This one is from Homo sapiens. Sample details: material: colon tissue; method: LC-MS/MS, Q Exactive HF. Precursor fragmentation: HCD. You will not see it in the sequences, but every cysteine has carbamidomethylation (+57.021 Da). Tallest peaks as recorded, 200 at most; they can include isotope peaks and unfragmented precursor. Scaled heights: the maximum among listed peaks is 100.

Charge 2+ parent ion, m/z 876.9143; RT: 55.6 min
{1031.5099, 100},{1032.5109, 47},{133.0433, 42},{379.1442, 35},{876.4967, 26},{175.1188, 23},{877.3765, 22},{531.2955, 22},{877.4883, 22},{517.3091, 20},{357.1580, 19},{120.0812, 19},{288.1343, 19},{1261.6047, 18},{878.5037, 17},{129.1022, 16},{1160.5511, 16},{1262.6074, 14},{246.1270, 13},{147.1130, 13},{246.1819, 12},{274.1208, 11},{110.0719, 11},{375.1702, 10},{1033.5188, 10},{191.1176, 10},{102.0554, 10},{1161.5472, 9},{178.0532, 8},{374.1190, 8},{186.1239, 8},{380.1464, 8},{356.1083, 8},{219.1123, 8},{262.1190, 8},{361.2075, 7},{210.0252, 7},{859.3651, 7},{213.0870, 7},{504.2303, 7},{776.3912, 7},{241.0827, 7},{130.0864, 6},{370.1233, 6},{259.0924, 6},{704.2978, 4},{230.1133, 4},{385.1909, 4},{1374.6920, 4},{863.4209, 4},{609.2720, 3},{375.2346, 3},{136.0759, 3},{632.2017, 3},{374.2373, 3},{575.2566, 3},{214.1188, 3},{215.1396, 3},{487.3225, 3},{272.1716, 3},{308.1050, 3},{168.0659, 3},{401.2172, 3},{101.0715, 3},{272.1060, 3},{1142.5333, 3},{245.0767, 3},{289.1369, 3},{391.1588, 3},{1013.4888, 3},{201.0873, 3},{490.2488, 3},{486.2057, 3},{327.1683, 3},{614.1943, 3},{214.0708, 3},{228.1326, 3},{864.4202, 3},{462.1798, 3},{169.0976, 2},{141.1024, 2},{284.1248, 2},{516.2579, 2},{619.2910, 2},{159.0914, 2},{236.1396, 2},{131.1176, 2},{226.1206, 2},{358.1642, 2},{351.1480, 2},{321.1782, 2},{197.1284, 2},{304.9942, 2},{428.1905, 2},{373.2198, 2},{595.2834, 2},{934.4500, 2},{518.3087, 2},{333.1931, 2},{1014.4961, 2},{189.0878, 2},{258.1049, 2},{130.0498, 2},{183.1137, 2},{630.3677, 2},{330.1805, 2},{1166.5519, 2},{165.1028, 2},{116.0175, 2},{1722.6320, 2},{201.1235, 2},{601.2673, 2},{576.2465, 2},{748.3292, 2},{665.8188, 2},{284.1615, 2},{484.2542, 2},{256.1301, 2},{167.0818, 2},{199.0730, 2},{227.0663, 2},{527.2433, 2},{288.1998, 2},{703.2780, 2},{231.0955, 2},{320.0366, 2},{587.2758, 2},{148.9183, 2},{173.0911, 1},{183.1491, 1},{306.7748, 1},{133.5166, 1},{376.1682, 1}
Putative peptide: AFCLTEPASGSDAASIR [firm]
Modifications: only the fixed ones
Formula: C73H117N21O27S
Monoisotopic mass: 1751.8148 Da
Protein: Complex I assembly factor ACAD9, mitochondrial (ACAD9, Q9H845)
Location: 177-193
Protein's organism: Homo sapiens
Annotated peaks:
m/z 102.0554: immonium E
m/z 120.0812: immonium F
m/z 133.0433: immonium C(cam)
m/z 175.1188: y1+
m/z 191.1176: a2+
m/z 219.1123: b2+
m/z 230.1133: AAS internal
m/z 256.1301: PAS internal
m/z 288.1998: y2+
m/z 351.1480: a3+
m/z 357.1580: CLT-H2O internal
m/z 358.1642: CLT-H2O internal isotope
m/z 375.1702: CLT internal
m/z 375.2346: y3+
m/z 379.1442: b3+
m/z 380.1464: b3+ isotope
m/z 516.2579: y11++
m/z 517.3091: y5+
m/z 518.3087: y5+ isotope
m/z 776.3912: y8+
m/z 863.4209: y9+
m/z 864.4202: y9+ isotope
m/z 934.4500: y10+
m/z 1013.4888: y11-H2O+
m/z 1014.4961: y11-H2O+ isotope
m/z 1031.5099: y11+
m/z 1032.5109: y11+ isotope
m/z 1033.5188: y11+ 2nd isotope
m/z 1142.5333: y12-H2O+
m/z 1160.5511: y12+
m/z 1161.5472: y12+ isotope
m/z 1261.6047: y13+
m/z 1262.6074: y13+ isotope
m/z 1374.6920: y14+